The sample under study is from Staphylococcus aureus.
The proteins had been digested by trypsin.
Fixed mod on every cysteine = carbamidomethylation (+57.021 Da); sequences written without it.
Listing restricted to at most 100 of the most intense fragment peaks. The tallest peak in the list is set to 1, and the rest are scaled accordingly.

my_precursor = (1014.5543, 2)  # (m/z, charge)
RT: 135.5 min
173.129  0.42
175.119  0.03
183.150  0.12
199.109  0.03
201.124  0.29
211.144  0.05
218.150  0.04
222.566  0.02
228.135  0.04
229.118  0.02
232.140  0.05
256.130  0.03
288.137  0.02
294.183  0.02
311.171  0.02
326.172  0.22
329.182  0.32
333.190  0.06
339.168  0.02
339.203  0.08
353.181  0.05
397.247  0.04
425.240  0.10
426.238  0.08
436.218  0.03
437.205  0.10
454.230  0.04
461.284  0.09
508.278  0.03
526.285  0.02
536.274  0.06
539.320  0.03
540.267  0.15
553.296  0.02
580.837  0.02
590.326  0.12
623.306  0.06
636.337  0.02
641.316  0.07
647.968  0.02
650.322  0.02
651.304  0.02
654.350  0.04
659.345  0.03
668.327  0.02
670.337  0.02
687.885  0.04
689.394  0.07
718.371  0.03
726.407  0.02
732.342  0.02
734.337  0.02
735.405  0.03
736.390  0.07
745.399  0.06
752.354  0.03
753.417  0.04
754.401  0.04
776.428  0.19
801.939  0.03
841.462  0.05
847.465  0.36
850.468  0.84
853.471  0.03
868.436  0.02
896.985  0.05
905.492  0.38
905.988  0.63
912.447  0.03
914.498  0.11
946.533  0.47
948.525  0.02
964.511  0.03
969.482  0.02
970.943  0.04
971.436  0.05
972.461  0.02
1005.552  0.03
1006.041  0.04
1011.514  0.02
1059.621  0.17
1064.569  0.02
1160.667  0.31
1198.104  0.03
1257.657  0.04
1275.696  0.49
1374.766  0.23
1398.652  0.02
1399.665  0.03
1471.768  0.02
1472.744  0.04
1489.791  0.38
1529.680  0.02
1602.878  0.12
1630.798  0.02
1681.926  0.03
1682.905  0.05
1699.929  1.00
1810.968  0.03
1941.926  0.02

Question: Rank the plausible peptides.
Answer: TVQPIDVDTIVASVEKTGR, very high

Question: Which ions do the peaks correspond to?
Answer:
173.129 → a2
175.119 → y1
183.150 → internal PI-CO
201.124 → b2
211.144 → internal PI
228.135 → internal VQ
229.118 → internal ID
232.140 → y2
311.171 → b3-H2O
326.172 → internal PID
329.182 → b3
333.190 → y3
339.203 → internal QPI
425.240 → internal PIDV
426.238 → b4
454.230 → internal QPID
461.284 → y4
539.320 → b5
540.267 → internal PIDVD
580.837 → y11++
590.326 → y5
636.337 → b6-H2O
641.316 → internal PIDVDT
654.350 → b6
687.885 → y13++
689.394 → y6
735.405 → b7-H2O
736.390 → b7-NH3
745.399 → y14++
753.417 → b7
776.428 → y7
801.939 → y15++
841.462 → y16-H2O++
847.465 → y8
850.468 → y16++
868.436 → b8
905.492 → y17-H2O++
905.988 → y17-NH3++
914.498 → y17++
946.533 → y9
969.482 → b9
1005.552 → precursor-H2O++
1006.041 → precursor-NH3++
1059.621 → y10
1064.569 → b10-H2O
1160.667 → y11
1275.696 → y12
1374.766 → y13
1471.768 → y14-H2O
1489.791 → y14
1602.878 → y15
1681.926 → y16-H2O
1682.905 → y16-NH3
1699.929 → y16
1810.968 → y17-NH3